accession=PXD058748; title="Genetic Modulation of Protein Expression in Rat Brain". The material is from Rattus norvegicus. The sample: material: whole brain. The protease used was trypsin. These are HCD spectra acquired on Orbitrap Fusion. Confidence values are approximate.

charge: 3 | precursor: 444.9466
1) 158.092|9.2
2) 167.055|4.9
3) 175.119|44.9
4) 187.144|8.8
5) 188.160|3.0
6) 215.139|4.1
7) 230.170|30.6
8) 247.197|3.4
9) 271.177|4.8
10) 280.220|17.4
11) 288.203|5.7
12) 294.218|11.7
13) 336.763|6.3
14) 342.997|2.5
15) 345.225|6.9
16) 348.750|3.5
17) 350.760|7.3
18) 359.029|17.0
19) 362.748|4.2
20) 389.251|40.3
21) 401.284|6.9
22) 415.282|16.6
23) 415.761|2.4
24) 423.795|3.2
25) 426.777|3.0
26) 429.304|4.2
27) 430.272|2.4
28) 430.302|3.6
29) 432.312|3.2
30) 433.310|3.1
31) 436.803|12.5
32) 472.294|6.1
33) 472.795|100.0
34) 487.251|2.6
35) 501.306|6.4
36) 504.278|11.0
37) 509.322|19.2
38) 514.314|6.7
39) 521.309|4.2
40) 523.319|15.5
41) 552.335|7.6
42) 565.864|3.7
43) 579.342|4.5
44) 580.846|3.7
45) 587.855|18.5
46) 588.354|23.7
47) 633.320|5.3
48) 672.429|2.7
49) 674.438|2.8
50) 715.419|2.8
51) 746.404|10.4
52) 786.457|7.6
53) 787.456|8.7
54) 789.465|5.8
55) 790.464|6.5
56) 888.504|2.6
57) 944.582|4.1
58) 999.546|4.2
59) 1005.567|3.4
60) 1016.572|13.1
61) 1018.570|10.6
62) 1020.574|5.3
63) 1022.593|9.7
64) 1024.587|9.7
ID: [+229.1629]-K[+229.1629]LEDTIR 99%
Molecular formula: C53[13C]8H107N13[15N]2O17
Share of listed intensity explained: 53%
Bonds covered: 6 of 6
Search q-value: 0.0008
Order not shown by the fragments: none
Matched peaks:
mz,ion
175.119,y1
288.203,y2
389.251,y3
504.278,y4
633.320,y5
746.404,y6
294.218,b1^2
350.760,b2^2
415.282,b3^2
944.582,b4
472.795,b4^2
523.319,b5^2
158.092,y1-17
271.177,y2-17
487.251,y4-17
514.314,b5-18^2
187.144,int. TI-28
215.139,int. TI
230.170,intact tag